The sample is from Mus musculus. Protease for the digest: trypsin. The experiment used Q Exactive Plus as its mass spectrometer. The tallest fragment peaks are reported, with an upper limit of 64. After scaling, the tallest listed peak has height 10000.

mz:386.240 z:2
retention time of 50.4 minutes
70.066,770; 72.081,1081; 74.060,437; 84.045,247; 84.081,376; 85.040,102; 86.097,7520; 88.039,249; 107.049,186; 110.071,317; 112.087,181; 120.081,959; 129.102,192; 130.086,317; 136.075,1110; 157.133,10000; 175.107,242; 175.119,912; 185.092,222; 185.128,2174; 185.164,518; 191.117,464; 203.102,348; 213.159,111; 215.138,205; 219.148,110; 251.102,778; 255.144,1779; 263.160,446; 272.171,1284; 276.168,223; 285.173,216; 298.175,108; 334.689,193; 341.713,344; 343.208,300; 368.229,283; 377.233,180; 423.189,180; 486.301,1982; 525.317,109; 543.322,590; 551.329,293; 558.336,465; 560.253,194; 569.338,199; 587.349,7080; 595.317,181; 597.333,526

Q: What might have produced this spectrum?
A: {"AITTLPR": 0.85}

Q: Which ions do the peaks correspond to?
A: 175.119: y1+ +R, 272.171: y2+ +P, 486.301: y4+ +TL, 587.349: y5+ +T, 185.128: b2+ +AI, 255.144: y2-NH3+, 368.229: y3-NH3+, 569.338: y5-H2O+, 285.173: y5-H2O++, 341.713: y6-H2O++, 157.133: a2+, 377.233: prec-H2O++, 175.107: TT-CO internal, 185.092: TT-H2O internal, 203.102: TT internal, 215.138: IT internal, 70.066: P immonium, 74.060: T immonium, 86.097: L/I immonium, 112.087: R-NH3 immonium

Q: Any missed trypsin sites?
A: Zero missed sites.

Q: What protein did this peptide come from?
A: Crooked neck-like protein 1 (Crnkl1, P63154), residues 141 to 147.

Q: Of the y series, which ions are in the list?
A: y1, y2, y4 and y5.